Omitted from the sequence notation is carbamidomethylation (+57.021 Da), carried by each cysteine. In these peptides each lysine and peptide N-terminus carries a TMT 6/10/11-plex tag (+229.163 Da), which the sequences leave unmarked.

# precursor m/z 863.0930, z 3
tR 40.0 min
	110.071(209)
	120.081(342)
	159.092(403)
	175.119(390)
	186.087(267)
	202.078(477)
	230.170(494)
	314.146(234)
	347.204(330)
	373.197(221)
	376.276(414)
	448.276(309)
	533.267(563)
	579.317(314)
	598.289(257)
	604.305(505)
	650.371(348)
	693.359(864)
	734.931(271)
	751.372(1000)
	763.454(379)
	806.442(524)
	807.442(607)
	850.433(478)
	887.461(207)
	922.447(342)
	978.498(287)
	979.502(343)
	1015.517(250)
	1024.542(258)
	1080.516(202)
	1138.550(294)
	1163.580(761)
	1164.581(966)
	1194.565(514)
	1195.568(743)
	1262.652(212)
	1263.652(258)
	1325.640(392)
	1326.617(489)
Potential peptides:
* FAMNLTDDGMVGQQVFAGEATR	0.90
Molecular formula: C108[13C]4H176N29[15N]O36S2
Matched intensity: 64%
Bond coverage: 14 of 21
Observed mass: 2586.257 Da
Fragment assignments:
	110.071(209) unknown
	120.081(342) imm(F)
	159.092(403) unknown
	175.119(390) y1
	186.087(267) internal-GQ
	202.078(477) unknown
	230.170(494) cleaved tag
	314.146(234) internal-GQQ
	347.204(330) y3
	373.197(221) unknown
	376.276(414) unknown
	448.276(309) b2
	533.267(563) y5
	579.317(314) b3
	598.289(257) unknown
	604.305(505) y6
	650.371(348) unknown
	693.359(864) b4
	734.931(271) unknown
	751.372(1000) y7
	763.454(379) unknown
	806.442(524) b5
	807.442(607) unknown
	850.433(478) y8
	887.461(207) unknown
	922.447(342) unknown
	978.498(287) y9
	979.502(343) y9 iso1
	1015.517(250) unknown
	1024.542(258) unknown
	1080.516(202) unknown
	1138.550(294) unknown
	1163.580(761) y11
	1164.581(966) y11 iso1
	1194.565(514) b9
	1195.568(743) b9 iso1
	1262.652(212) y12
	1263.652(258) y12 iso1
	1325.640(392) unknown
	1326.617(489) unknown

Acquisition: The sample originates from Chryseobacterium sp. P567. Conditions of this sample: strain: WX1; material: cells; time: 24 h; medium: doxycycline degradation medium. Cleavage enzyme: trypsin. Instrument: Orbitrap Exploris 480; fragmentation: HCD.